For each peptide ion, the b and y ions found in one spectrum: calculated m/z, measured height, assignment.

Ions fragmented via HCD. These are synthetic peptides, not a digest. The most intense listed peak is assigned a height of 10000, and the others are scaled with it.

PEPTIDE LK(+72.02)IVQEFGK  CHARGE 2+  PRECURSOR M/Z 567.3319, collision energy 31
'820.456': 10000 y7+
'314.207': 8931 b2+
'707.372': 5122 y6+
'351.203': 2847 y3+
'608.304': 2124 y5+
'204.134': 2074 y2+
'427.292': 1881 b3+
'480.245': 1753 y4+
'1020.572': 1506 y8+
'147.113': 1381 y1+
'510.790': 1051 y8++
'526.360': 303 b4+
'654.419': 87 b5+
'783.461': 85 b6+
'327.713': 55 b5++
'410.732': 22 y7++

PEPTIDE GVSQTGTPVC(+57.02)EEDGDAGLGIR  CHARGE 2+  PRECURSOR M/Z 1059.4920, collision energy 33
'175.119': 10000 y1+
'1487.679': 9521 y14+
'586.367': 4929 y6+
'288.203': 4338 y2+
'1291.558': 3911 y12+
'372.188': 3552 b4+

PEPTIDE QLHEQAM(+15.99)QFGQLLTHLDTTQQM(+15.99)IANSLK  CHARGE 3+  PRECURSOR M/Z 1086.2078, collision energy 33
'532.309': 10000 y5+
'461.272': 9272 y4+
'147.113': 8125 y1+
'379.209': 6499 b3+
'347.229': 5161 y3+
'1365.668': 5127 y12+
'1478.752': 4426 y13+
'707.347': 4412 b6+
'508.251': 4180 b4+
'1064.557': 3538 y19++
'260.197': 3506 y2+
'808.409': 3445 y14++
'1314.590': 3208 b11+
'1250.641': 3020 y11+
'636.310': 2844 b5+
'982.441': 2649 b8+
'645.393': 2627 y6+
'657.798': 2296 b11++
'792.428': 2150 y7+
'593.769': 2058 b10++

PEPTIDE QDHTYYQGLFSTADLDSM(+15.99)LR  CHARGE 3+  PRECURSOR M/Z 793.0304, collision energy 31
'175.119': 10000 y1+
'993.406': 6938 b8+
'1106.490': 5024 b9+
'865.408': 4583 y7+
'936.445': 4446 y8+
'750.381': 3977 y6+
'522.270': 3467 y4+
'637.297': 3105 y5+
'288.203': 2693 y2+
'645.263': 2400 b5+
'1124.525': 1938 y10+
'497.207': 1416 b8++
'1271.594': 1400 y11+
'785.383': 1204 y14++
'1037.493': 851 y9+
'1384.678': 645 y12+
'1732.821': 622 y15+
'482.199': 599 b4+
'404.667': 586 b6++
'936.385': 578 b7+
'381.152': 512 b3+
'191.079': 466 b3++
'756.841': 418 b13++
'808.326': 361 b6+
'435.238': 329 y3+
'1340.591': 224 b11+

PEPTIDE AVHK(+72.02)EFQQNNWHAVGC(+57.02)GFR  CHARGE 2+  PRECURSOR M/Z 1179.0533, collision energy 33
'308.172': 10000 b3+
'508.288': 6714 b4+
'637.330': 6133 b5+
'175.119': 3865 y1+
'784.399': 2646 b6+
'912.457': 2295 b7+
'596.261': 2186 y5+
'379.209': 1417 y3+

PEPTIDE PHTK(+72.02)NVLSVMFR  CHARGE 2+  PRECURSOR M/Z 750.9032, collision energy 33
'749.394': 10000 b6+
'862.478': 9463 b7+
'650.326': 5083 b5+
'752.412': 3430 y6+
'639.328': 3359 y5+
'851.481': 2512 y7+
'175.119': 2354 y1+
'536.283': 1190 b4+
'965.524': 885 y8+

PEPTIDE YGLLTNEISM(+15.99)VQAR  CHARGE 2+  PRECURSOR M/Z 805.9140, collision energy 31
'175.119': 10000 y1+
'334.176': 4509 b3+
'221.092': 4045 b2+
'1063.520': 3613 y9+
'820.435': 3538 y7+
'374.215': 2749 y3+
'548.308': 1893 b5+
'1164.568': 1825 y10+
'707.350': 1484 y6+
'473.283': 1434 y4+
'639.330': 1186 y11++
'475.242': 1009 y8++
'662.351': 892 b6+
'949.477': 731 y8+
'532.264': 484 y9++
'1436.709': 400 b13+
'1237.613': 307 b11+
'447.260': 247 b4+
'1277.652': 241 y11+
'791.393': 209 b7+
'991.509': 135 b9+

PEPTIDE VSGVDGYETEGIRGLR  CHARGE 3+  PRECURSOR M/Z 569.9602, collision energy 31
'761.386': 10000 y14++
'683.341': 8608 y12++
'804.902': 8364 y15++
'625.828': 8091 y11++
'187.108': 4160 b2+
'175.119': 2917 y1+
'244.129': 2178 b3+
'732.876': 1865 y13++
'597.317': 1302 y10++
'515.786': 945 y9++
'336.219': 842 y6++
'343.198': 756 b4+
'451.264': 521 y8++
'345.224': 346 y3+
'901.521': 286 y8+
'288.203': 222 y2+
'682.328': 222 b13++
'767.381': 205 b15++
'400.741': 179 y7++
'807.352': 140 b8+
'678.309': 47 b7+
'614.410': 32 y5+
'1464.744': 21 y13+

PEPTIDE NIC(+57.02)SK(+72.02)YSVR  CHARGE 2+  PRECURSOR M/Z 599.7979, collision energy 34
'175.119': 10000 y1+
'811.431': 8271 y6+
'524.283': 3401 y4+
'228.134': 3022 b2+
'361.219': 2893 y3+
'724.399': 2432 y5+
'274.187': 811 y2+